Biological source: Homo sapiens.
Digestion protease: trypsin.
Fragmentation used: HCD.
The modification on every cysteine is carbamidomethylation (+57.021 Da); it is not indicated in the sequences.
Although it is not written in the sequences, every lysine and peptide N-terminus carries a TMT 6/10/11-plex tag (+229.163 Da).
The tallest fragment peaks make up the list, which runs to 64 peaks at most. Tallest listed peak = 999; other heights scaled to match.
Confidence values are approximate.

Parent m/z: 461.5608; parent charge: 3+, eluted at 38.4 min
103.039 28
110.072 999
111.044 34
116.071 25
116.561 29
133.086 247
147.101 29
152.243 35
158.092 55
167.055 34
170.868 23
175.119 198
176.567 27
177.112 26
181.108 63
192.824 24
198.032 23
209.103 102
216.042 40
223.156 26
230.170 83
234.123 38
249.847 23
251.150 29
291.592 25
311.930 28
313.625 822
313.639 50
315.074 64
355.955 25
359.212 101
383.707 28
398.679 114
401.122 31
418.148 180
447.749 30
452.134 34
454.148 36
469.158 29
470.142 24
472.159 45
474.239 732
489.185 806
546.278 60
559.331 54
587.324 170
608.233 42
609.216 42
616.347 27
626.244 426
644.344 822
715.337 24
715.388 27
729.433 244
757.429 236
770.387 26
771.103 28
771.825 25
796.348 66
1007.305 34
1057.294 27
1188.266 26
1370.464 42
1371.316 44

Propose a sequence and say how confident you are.
  EDLGLHAY(+79.97)R (prob. 0.99)

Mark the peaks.
110.072: Imm-H, 313.625: y4 2+, 644.344: b4, 489.185: y3, 474.239: b2, 626.244: y4, 729.433: a5, 757.429: b5, 175.119: y1, 418.148: y2, 587.324: b3, 398.679: y6 2+, 209.103: internal-HA, 359.212: b1, 230.170: whole tag, 796.348: y6, 315.074: internal-AY(+79.97), 181.108: internal-HA-CO, 158.092: y1-NH3, 559.331: a3, 472.159: y3-NH3, 608.233: y4-H2O, 609.216: y4-NH3, 216.042: Imm-Y(ph), 452.134: internal-HAY(+79.97), 401.122: y2-NH3, 447.749: b6 2+, 251.150: internal-LH, 616.347: a4, 223.156: internal-LH-CO

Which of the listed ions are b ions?
b1, b2, b3, b4, b5 and b6.

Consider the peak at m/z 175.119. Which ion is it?
It is y1 at m/z 175.119: the last residue (R), charge 1+.

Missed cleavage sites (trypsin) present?
There are none.